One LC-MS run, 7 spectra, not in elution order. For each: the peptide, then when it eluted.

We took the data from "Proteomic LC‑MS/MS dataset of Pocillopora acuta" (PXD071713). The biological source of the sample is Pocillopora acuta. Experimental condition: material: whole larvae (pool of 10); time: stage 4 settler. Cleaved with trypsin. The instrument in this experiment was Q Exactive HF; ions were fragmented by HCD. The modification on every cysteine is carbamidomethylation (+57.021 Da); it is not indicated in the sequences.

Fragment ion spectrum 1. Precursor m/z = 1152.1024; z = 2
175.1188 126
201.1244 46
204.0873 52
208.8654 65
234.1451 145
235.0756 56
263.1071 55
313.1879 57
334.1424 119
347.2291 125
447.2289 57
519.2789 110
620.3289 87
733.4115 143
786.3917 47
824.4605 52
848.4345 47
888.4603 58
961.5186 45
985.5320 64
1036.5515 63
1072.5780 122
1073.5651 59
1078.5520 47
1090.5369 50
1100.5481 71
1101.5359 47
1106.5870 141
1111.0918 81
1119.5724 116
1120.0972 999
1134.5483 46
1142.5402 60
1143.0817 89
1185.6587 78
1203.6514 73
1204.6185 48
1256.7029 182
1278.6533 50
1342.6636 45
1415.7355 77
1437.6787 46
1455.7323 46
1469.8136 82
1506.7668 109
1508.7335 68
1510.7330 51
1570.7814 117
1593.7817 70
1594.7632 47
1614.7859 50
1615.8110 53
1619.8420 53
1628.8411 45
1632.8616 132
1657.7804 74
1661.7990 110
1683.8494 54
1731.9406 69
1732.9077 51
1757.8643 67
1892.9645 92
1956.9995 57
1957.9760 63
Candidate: M[+15.9949]SVIVEGRPDIELDLTGDLSK (confidence 90%)
Annotated peaks: 234.1451 y2, 235.0756 b2, 334.1424 b3, 347.2291 y3, 447.2289 b4, 519.2789 y5, 620.3289 y6, 733.4115 y7, 824.4605 b8-CH4SO, 848.4345 y8, 888.4603 b8, 961.5186 y9, 985.5320 b9, 1100.5481 b10, 1120.0972 prec-CH4SO²⁺, 1143.0817 prec-H2O²⁺, 1185.6587 y11-H2O, 1203.6514 y11, 1342.6636 b12, 1415.7355 y13, 1455.7323 b13, 1570.7814 b14, 1628.8411 y15, 1683.8494 b15, 1757.8643 y16, 1892.9645 b18-CH4SO
Elution time: 37.8 minutes

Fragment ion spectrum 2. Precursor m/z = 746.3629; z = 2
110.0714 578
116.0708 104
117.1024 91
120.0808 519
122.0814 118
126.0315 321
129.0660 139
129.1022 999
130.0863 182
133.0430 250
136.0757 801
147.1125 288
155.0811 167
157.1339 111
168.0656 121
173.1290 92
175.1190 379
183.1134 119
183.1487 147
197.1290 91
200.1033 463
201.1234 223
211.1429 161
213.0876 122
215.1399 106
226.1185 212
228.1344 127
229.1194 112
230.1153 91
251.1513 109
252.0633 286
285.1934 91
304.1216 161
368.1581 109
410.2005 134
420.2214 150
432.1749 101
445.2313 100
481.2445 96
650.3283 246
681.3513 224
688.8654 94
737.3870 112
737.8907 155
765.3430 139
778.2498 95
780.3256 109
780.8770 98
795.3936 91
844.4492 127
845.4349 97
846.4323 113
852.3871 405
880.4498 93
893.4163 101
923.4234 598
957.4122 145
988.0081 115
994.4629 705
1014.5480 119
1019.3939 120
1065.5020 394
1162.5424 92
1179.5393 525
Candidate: GAALNAAASDMVSASR (confidence 99%)
Annotated peaks: 129.0660 b2, 175.1190 y1, 200.1033 b3, 230.1153 internal AAS, 410.2005 b5-NH3, 420.2214 y4, 481.2445 b6-NH3, 650.3283 y6, 852.3871 y8, 923.4234 y9, 994.4629 y10, 1065.5020 y11, 1179.5393 y12
Elution time: 26.6 minutes

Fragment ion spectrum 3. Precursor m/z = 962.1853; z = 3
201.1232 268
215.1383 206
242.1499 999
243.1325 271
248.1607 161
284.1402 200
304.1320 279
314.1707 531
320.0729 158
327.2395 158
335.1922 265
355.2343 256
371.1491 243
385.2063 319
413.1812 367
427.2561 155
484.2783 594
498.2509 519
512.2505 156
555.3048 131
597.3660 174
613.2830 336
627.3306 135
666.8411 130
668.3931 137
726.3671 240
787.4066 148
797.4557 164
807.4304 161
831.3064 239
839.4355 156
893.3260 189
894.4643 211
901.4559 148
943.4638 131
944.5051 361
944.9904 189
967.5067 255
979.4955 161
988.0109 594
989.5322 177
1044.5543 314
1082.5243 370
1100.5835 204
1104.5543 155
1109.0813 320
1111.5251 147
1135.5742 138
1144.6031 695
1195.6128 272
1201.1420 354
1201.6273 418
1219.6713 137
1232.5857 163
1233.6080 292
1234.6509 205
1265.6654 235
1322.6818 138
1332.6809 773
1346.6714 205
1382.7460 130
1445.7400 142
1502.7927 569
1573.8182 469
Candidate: AVALEIAELSSNLAGIHLDQLLDYSTK (confidence 99%)
Annotated peaks: 201.1232 internal LS, 215.1383 internal LE-CO, 242.1499 b3, 243.1325 internal LE, 248.1607 y2, 314.1707 internal ALE, 327.2395 a4, 335.1922 y3, 355.2343 b4, 427.2561 internal ALEI, 484.2783 b5, 498.2509 y4, 597.3660 b6, 613.2830 y5, 666.8411 y11²⁺, 668.3931 b7, 726.3671 y6, 787.4066 y14²⁺, 797.4557 b8, 839.4355 y7, 944.5051 y17²⁺, 967.5067 y8, 979.4955 y18-NH3²⁺, 988.0109 y18²⁺, 1044.5543 y19²⁺, 1082.5243 y9, 1109.0813 y20²⁺, 1135.5742 y21-H2O²⁺, 1144.6031 y21²⁺, 1195.6128 y10, 1201.1420 y22²⁺, 1265.6654 y23²⁺, 1332.6809 y11, 1382.7460 b14, 1445.7400 y12, 1502.7927 y13, 1573.8182 y14
Elution time: 56.4 minutes

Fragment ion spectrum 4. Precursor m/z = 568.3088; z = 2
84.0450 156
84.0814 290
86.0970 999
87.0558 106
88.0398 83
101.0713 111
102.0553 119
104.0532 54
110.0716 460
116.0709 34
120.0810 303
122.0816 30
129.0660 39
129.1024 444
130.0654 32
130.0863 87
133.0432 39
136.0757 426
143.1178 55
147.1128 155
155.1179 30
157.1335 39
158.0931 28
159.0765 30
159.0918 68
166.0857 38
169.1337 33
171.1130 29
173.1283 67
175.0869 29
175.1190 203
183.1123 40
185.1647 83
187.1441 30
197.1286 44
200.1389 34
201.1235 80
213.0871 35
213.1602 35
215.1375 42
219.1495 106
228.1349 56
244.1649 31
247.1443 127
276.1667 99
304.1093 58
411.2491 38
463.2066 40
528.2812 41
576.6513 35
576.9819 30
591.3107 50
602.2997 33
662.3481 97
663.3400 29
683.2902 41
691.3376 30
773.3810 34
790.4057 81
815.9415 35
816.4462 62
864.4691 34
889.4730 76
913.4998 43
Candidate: VFVQASLDTR (confidence 99%)
Annotated peaks: 84.0450 imm(Q-NH3), 86.0970 imm(L/I), 88.0398 imm(D), 101.0713 imm(Q), 120.0810 imm(F), 158.0931 y1-NH3, 175.1190 y1, 219.1495 a2, 247.1443 b2, 276.1667 y2, 528.2812 b5-NH3, 591.3107 y5, 662.3481 y6, 773.3810 y7-NH3, 790.4057 y7, 889.4730 y8
Elution time: 26.5 minutes

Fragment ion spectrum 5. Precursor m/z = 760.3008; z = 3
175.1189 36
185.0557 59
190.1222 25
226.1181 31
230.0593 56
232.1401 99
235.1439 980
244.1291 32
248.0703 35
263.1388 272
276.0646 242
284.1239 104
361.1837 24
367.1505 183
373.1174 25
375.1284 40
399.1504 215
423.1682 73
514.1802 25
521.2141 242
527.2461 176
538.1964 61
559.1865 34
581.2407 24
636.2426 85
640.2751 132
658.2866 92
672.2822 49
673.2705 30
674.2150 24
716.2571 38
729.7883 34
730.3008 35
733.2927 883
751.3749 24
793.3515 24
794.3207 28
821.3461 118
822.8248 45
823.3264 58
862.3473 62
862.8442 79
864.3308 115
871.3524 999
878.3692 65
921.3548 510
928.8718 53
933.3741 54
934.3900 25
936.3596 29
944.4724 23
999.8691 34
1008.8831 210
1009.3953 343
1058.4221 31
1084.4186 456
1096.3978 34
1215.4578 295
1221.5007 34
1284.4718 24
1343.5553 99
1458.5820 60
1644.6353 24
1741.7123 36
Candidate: YVCDPGEDKMYGMPDCEGR (confidence 99%)
Annotated peaks: 175.1189 y1, 232.1401 y2, 235.1439 a2, 244.1291 internal DK, 248.0703 internal CD-CO, 263.1388 b2, 276.0646 internal CD, 284.1239 internal PGE, 361.1837 y3, 367.1505 y6²⁺, 373.1174 internal CDP, 399.1504 internal DPGE, 423.1682 b3, 521.2141 y4, 527.2461 internal PGEDK, 538.1964 b4, 636.2426 y5, 658.2866 internal PGEDKM, 672.2822 y11²⁺, 729.7883 y12²⁺, 733.2927 y6, 794.3207 y13²⁺, 822.8248 y14²⁺, 823.3264 y14²⁺ M+1, 862.3473 y15-H2O²⁺, 862.8442 y15-NH3²⁺, 864.3308 y7, 871.3524 y15²⁺, 921.3548 y8, 928.8718 y16²⁺, 999.8691 y17-H2O²⁺, 1008.8831 y17²⁺, 1058.4221 y18²⁺, 1084.4186 y9, 1215.4578 y10, 1343.5553 y11, 1458.5820 y12, 1644.6353 y14, 1741.7123 y15
Elution time: 24.8 minutes

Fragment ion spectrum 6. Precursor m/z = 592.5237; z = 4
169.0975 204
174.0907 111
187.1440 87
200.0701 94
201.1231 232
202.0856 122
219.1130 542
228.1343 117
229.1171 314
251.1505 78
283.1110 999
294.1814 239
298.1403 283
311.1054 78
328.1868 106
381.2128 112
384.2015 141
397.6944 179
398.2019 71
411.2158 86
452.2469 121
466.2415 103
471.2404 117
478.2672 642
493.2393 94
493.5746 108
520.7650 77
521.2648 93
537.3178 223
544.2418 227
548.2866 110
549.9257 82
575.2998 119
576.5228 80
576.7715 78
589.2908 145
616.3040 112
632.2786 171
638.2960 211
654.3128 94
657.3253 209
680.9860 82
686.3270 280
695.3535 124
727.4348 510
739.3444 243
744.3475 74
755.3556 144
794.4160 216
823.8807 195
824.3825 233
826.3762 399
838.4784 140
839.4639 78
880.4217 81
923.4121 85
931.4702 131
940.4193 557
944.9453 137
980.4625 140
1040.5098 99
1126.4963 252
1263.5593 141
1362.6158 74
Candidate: M[+15.9949]YPAELHFVHWNSTCPSFK (confidence 99%)
Annotated peaks: 169.0975 internal PA, 251.1505 internal LH, 283.1110 a2, 294.1814 y2, 298.1403 internal PAE, 311.1054 b2, 381.2128 y3, 384.2015 internal HFV, 478.2672 y4, 521.2648 internal HFVH, 544.2418 b5-CH4SO, 548.2866 internal PAELH, 576.5228 prec-CH4SO⁴⁺, 576.7715 prec-CH4SO⁴⁺ M+1, 632.2786 y10²⁺, 638.2960 y5, 657.3253 b6-CH4SO, 686.3270 y17³⁺, 695.3535 internal PAELHF, 739.3444 y6, 755.3556 y12²⁺, 823.8807 y13²⁺, 824.3825 y13²⁺ M+1, 826.3762 y7, 880.4217 y14²⁺, 940.4193 y8, 944.9453 y15²⁺, 980.4625 y16²⁺, 1126.4963 y9, 1263.5593 y10, 1362.6158 y11
Elution time: 33.4 minutes

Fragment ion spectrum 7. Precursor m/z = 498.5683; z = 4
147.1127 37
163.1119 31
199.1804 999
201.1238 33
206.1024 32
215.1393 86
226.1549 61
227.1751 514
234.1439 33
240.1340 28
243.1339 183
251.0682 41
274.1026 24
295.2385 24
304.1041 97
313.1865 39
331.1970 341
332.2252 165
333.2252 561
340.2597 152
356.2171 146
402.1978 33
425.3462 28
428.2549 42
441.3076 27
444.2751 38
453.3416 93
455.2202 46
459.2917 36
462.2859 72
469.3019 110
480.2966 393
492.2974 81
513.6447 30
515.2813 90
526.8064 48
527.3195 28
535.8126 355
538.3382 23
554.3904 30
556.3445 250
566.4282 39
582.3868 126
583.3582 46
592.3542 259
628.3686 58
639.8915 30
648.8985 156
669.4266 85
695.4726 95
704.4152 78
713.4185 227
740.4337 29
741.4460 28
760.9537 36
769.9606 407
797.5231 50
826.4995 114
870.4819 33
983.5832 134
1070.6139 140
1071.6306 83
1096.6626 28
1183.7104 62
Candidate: LILLLEILSGEKLPKPSK (confidence 99%)
Annotated peaks: 147.1127 y1, 199.1804 a2, 201.1238 internal LS, 215.1393 internal LE-CO, 226.1549 internal PK, 227.1751 b2, 234.1439 y2, 243.1339 internal LE, 274.1026 internal SGE, 313.1865 y3-H2O, 331.1970 y3, 340.2597 b3, 356.2171 internal LLE, 402.1978 internal SGEK, 425.3462 a4, 453.3416 b4, 459.2917 y4, 469.3019 internal LLLE, 492.2974 y9²⁺, 513.6447 y14³⁺, 526.8064 y10-H2O²⁺, 535.8126 y10²⁺, 538.3382 y5-H2O, 556.3445 y5, 566.4282 b5, 583.3582 y11-H2O²⁺, 592.3542 y11²⁺, 639.8915 y12-H2O²⁺, 648.8985 y12²⁺, 669.4266 y6, 695.4726 b6, 704.4152 y13-H2O²⁺, 713.4185 y13²⁺, 760.9537 y14-H2O²⁺, 769.9606 y14²⁺, 797.5231 y7, 826.4995 y15²⁺, 983.5832 y9, 1070.6139 y10, 1183.7104 y11
Elution time: 49.7 minutes